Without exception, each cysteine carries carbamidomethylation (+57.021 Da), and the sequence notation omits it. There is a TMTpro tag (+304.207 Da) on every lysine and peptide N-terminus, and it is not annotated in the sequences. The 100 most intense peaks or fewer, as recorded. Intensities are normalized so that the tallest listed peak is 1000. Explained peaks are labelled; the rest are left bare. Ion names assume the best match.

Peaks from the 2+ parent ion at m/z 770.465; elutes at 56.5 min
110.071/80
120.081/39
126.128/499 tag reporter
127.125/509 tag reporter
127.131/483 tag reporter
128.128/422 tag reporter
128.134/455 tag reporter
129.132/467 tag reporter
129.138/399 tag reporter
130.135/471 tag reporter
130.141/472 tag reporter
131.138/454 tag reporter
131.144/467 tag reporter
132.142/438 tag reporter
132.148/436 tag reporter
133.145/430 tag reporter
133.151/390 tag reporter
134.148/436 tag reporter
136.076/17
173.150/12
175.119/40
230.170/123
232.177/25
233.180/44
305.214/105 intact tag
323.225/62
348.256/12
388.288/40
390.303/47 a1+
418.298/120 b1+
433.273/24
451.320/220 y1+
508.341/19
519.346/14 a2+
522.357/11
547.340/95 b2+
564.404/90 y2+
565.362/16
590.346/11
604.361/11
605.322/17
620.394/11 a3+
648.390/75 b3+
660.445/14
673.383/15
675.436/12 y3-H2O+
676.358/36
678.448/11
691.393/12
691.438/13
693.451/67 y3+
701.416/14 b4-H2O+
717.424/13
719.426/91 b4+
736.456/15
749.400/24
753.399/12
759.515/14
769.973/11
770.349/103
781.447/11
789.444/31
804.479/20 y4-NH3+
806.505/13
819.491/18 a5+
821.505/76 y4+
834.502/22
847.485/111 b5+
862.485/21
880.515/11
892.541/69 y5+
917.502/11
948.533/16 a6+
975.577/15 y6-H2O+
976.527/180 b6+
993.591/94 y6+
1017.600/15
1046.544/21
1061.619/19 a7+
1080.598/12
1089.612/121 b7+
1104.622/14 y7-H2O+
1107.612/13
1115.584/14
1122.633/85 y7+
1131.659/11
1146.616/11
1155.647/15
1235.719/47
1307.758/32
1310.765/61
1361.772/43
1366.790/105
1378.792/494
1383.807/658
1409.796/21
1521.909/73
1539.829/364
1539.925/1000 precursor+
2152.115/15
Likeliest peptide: LETAQELK (confidence 99%)
Modifications: only the fixed ones
Calculated mass: 1538.9165 Da
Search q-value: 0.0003
Precursor neutral mass: 1538.915 Da

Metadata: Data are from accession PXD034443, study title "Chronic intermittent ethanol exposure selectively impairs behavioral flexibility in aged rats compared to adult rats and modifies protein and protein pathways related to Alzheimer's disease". The sample originates from Rattus norvegicus. Sample details: material: hippocampus; time: young adult (8 weeks old at start); tmt mix: ethanol gavage and water gavage rats; fraction: 24. Proteins were cut into peptides with trypsin. Instrument for these spectra: Q Exactive HF.